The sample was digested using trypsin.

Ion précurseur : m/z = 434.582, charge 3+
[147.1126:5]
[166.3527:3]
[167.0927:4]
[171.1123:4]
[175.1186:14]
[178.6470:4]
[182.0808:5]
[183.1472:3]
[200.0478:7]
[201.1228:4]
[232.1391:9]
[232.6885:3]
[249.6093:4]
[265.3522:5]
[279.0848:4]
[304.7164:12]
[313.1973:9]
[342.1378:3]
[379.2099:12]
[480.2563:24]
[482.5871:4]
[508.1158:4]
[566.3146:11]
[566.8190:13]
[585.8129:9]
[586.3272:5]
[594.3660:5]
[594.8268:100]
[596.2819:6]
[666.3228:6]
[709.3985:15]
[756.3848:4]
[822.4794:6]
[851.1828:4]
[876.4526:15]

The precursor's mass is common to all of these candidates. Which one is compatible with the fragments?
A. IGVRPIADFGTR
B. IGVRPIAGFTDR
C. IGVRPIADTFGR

C, namely IGVRPIADTFGR.

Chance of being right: 0.99
Explained peaks: y11^2+ = 594.83; y4 = 480.26; y8 = 876.45; y1 = 175.12; y10^2+ isotope = 566.82; y3 = 379.21; y10^2+ = 566.31; GVR internal = 313.20; y11-H2O^2+ = 585.81; y2 = 232.14; y6 = 666.32; b8 = 822.48; b2 = 171.11